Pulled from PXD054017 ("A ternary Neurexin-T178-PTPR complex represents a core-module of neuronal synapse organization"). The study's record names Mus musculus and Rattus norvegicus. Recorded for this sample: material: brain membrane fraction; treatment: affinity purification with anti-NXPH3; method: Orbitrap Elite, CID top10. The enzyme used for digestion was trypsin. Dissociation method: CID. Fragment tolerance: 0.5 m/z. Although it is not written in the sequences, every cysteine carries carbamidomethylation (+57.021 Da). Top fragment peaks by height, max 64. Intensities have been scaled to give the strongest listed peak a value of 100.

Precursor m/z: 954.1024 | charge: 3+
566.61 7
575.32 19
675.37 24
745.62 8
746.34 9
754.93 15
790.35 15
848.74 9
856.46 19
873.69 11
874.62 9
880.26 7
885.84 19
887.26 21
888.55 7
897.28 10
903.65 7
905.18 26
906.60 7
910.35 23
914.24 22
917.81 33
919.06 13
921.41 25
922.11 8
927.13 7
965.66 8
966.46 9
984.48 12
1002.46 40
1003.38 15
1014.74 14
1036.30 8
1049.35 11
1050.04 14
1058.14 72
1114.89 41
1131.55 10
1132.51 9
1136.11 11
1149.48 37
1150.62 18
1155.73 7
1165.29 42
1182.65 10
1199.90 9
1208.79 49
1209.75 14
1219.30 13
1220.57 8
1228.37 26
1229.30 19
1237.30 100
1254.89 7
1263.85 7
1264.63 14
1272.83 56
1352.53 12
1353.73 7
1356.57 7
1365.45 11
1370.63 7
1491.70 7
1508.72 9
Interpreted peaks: 675.37 -> y6 | 790.35 -> y7 +D | 1002.46 -> y9 +PD | 1149.48 -> y10 +F | 575.32 -> y10++ | 1264.63 -> y11 +D | 1508.72 -> y13 +PF | 754.93 -> y13++ | 966.46 -> y17++ | 1058.14 -> y19++ +S(-18.01)N | 1114.89 -> y20++ +I | 1165.29 -> y21++ +T | 1208.79 -> y22++ +S | 1237.30 -> y23++ +G | 1272.83 -> y24++ +A | 848.74 -> y24+++ | 1365.45 -> y26++ +GQ | 746.34 -> b8 | 1352.53 -> b14 | 856.46 -> b17++ +PFD | 984.48 -> y9-H2O | 1131.55 -> y10-H2O | 1491.70 -> y13-NH3 | 921.41 -> b18-NH3++ or b18-H2O++ | 1003.38 -> y9 isotope | 1150.62 -> y10 isotope | 1353.73 -> b14 isotope
Best hit: MGQAGSTIS(-18.01)NSHAQPFDFPDDSQNAKK (45%) / MGQAGSTISNS(-18.01)HAQPFDFPDDSQNAKK (35%) / none of these (20%)
Positional isomers that this scan does not fully resolve.
Neutral mass: 2859.285 Da